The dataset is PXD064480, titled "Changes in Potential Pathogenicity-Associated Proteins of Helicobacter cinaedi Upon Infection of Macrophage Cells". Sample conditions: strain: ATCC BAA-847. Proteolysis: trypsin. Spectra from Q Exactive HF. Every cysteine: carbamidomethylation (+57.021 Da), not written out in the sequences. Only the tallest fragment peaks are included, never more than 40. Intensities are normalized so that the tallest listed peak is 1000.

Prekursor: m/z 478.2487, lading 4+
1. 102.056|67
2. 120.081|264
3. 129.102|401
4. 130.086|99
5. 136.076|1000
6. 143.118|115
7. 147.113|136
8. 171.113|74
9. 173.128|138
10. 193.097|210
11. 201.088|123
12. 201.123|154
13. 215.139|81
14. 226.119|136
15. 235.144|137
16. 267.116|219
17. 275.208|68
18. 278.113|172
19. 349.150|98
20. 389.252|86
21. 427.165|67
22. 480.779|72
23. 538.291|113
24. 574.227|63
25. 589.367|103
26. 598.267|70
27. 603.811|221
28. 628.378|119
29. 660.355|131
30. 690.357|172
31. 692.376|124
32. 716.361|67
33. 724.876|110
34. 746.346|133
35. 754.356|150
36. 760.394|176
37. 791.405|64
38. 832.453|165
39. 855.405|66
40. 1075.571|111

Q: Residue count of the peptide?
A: 17 residues.

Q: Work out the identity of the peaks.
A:
* 102.056 = imm E
* 129.102 = y1-18
* 130.086 = y1-17
* 136.076 = imm Y
* 143.118 = a2
* 147.113 = y1
* 171.113 = b2
* 173.128 = int. SL-28
* 201.088 = int. AE
* 201.123 = int. SL
* 275.208 = y2
* 278.113 = int. GGY
* 349.150 = int. GGYA
* 389.252 = y3
* 480.779 = y8^2+
* 538.291 = y9^2+
* 589.367 = y5
* 603.811 = y10^2+
* 660.355 = y11^2+
* 716.361 = y12-17^2+
* 724.876 = y12^2+
* 760.394 = y13^2+
* 832.453 = y7
* 1075.571 = y9

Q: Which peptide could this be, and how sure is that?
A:
1. IGGYAEIMDKNESLNKK [0.99]

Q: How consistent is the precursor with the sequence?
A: Theoretical m/z 478.2477; mass error +2.2 ppm.

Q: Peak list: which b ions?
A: b2.